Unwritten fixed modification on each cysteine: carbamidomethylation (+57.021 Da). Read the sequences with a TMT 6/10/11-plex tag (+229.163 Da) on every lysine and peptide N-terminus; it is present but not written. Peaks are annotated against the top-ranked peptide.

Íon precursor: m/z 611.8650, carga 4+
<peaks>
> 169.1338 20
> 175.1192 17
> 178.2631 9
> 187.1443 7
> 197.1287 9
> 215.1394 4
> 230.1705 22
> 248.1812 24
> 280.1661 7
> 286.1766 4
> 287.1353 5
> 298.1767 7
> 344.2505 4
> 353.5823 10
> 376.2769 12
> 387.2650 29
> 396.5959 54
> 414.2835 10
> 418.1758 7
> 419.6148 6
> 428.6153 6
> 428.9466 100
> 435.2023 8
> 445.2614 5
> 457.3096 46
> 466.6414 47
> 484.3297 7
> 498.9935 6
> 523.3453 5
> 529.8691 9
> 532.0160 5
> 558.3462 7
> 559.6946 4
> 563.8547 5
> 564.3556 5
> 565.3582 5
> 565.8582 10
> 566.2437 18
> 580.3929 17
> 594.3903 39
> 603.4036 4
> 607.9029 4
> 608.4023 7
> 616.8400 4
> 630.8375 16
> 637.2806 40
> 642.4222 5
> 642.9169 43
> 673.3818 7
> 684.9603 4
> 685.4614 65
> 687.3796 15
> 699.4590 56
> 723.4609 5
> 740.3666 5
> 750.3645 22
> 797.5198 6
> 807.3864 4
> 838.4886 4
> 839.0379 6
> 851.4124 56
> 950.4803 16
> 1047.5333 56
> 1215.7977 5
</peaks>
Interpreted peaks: b5^3 (428.9466); b6^2 (699.4590); y7 (851.4124); y9 (1047.5333); b4^3 (396.5959); b6^3 (466.6414); b5^2 (642.9169); y5 (637.2806); b4^2 (594.3903); y6 (750.3645); cleaved tag (230.1705); internal-PV-CO (169.1338); y4 (566.2437); y1 (175.1192); y8 (950.4803); b3^3 (353.5823); internal-PV (197.1287); b3^2 (529.8691); y3 (435.2023); internal-PVT (298.1767); y3-NH3 (418.1758); internal-PVT-H2O (280.1661); internal-TL-CO (187.1443); b9-H2O^2 (839.0379); b8^2 (797.5198); b7^3 (498.9935); b8^3 (532.0160); y2-NH3 (287.1353); internal-TLA (286.1766); internal-TL (215.1394)
Assignment: KKNEPIPVTLAMMER - 99%
Modified residues: only the fixed ones
Formula: C100[13C]12H193N24[15N]3O28S2
Precursor mass error: +1.9 ppm
Bonds covered: 11 of 14
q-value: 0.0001
Observed mass: 2443.431 Da

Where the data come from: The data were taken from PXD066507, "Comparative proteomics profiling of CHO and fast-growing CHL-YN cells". This one is from Cricetulus griseus. The study compares the proteomes of antibody-producing Chinese hamster lung (CHL-YN) cells, antibody-producing CHO-K1 cells and Chinese hamster lung tissue. The aim is to find which features of the fast-growing CHL-YN host come from the tissue and which are unique to the cell line. Biological triplicates of each group were TMT10plex-labelled, pooled and fractionated into 24 fractions, so each run holds all groups. The sample: tmt channels: CHO-K1-IgG cells, CHL-YN-IgG cells, lung tissue (triplicates); fraction: 24. Proteolytic enzyme: trypsin. Setup: Orbitrap Fusion Lumos, HCD.